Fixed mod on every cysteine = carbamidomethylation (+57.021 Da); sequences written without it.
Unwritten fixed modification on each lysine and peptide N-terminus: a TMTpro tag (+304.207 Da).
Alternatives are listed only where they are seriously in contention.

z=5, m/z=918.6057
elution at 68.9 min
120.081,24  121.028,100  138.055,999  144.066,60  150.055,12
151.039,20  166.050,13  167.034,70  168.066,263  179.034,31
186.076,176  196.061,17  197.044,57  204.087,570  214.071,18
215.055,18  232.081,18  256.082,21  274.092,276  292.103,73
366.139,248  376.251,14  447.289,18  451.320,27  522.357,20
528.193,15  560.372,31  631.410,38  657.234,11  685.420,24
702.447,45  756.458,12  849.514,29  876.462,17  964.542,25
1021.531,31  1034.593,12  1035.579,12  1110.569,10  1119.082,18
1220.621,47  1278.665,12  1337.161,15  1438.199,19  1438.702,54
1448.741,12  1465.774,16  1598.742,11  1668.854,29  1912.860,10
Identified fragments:
oxonium HexNAc fragment: 138.055
oxonium HexNAc: 204.087
oxonium NeuAc-H2O: 274.092
oxonium HexNAc-2H2O: 168.066
oxonium HexHexNAc: 366.139
oxonium HexNAc-H2O: 186.076
oxonium NeuAc: 292.103
oxonium HexNAc fragment: 144.066
Y1(2+): 1220.621
y1: 451.320
y3: 685.420
immonium F: 120.081
y2: 522.357
Y0(2+): 1119.082
b5: 876.462
oxonium Hex2HexNAc: 528.193
y4: 756.458
oxonium HexHexNAcNeuAc: 657.234
Ranked matches:
1) VDLEDFENNTAYAK, glycosylated (about 2352 Da of glycan, composition uncertain), 0.90
Observed mass: 4587.992 Da

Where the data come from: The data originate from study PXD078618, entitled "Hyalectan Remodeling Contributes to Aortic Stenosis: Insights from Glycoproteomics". The origin of the sample is Homo sapiens. The sample: material: aortic valve leaflet; extract: guanidine HCl extract, glycopeptide enriched (HILIC-Z); multiplexed groups: control valve, noncalcified and calcified regions of diseased valve, pooled reference. Digestion protease: trypsin. Peptides were fragmented with HCD and the spectra were recorded on Orbitrap Ascend.